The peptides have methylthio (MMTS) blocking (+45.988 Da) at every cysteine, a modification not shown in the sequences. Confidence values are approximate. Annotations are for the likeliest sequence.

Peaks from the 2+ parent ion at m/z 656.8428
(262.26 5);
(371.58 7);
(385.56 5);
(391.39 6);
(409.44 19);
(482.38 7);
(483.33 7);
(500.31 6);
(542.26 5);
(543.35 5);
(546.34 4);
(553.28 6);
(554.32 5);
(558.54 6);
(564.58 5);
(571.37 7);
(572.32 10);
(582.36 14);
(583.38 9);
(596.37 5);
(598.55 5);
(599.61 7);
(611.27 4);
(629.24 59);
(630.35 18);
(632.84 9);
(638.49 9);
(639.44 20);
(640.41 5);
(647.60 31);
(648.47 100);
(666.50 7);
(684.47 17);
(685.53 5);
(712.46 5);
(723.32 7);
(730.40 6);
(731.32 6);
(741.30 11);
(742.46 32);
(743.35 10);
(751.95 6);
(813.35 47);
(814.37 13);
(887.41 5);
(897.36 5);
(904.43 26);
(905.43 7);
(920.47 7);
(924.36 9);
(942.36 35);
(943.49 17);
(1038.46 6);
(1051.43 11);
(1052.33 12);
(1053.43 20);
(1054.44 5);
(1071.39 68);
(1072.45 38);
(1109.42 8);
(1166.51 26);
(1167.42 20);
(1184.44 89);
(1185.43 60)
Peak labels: {"262.26": "y2", "409.44": "y3", "482.38": "b4-H2O", "500.31": "b4", "553.28": "b5-H2O", "571.37": "b5", "572.32": "y4", "611.27": "y5-H2O", "629.24": "y5", "630.35": "y5 13C", "647.60": "p-H2O^2+", "684.47": "b6", "685.53": "b6 13C", "723.32": "b7-H2O", "741.30": "b7", "742.46": "y6", "743.35": "y6 13C", "813.35": "y7", "814.37": "y7 13C", "887.41": "b8-NH3", "904.43": "b8", "905.43": "b8 13C", "924.36": "y8-H2O", "942.36": "y8", "943.49": "y8 13C", "1051.43": "b9", "1053.43": "y9-H2O", "1071.39": "y9", "1072.45": "y9 13C", "1166.51": "b10", "1167.42": "b10 13C", "1184.44": "y10", "1185.43": "y10 13C"}
Interpretation: KLEEALGYFDK
Posterior probability: 99%
Theoretical neutral mass: 1311.6711 Da; Bonds covered: 10 of 10; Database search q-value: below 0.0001; Observed mass: 1311.671 Da; Stretches of unproven order: none

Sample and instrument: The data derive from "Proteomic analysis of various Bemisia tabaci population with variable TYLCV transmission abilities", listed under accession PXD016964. Sample from Bemisia tabaci. Experimental condition: material: whole adult insects; medium: cotton seedlings. Digestion was done with trypsin. Measured on LTQ Orbitrap Velos. Fragments were measured at unit resolution, so match them within 0.5 m/z.